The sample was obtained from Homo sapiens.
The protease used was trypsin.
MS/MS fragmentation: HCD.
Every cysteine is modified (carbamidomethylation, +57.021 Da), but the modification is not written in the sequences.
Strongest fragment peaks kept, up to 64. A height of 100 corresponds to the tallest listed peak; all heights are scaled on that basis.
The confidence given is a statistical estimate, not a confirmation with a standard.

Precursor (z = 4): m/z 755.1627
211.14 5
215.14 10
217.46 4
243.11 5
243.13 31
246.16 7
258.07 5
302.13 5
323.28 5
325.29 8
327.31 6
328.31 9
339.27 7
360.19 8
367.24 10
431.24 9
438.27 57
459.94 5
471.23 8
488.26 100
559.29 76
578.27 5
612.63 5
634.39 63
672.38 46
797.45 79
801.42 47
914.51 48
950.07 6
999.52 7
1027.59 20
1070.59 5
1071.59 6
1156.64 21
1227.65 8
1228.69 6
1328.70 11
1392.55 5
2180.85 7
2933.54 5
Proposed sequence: [+42.0106]-IGVGAPVYMAAVLEYLTAEILELAGNAAR
Reliability: highly likely
Competing matches: none
PTMs: acetylation on the N-terminus
Formula: C137H221N33O41S
Error: +9.1 ppm
Share of listed intensity explained: 57%
Protein match: Core histone macro-H2A.1 (MACROH2A1, O75367)
Precursor neutral mass: 3016.622 Da
Peak annotations: 246.16 [y(2)] | 431.24 [y(4)] | 488.26 [y(5)] | 559.29 [y(6)] | 672.38 [y(7)] | 801.42 [y(8)] | 914.51 [y(9)] | 1027.59 [y(10)] | 1156.64 [y(11)] | 471.23 [y(5)-NH3] | 215.14 [int LT] | 243.11 [int AGN] | 243.13 [int LE] | 302.13 [int TAE] | 360.19 [int PVY]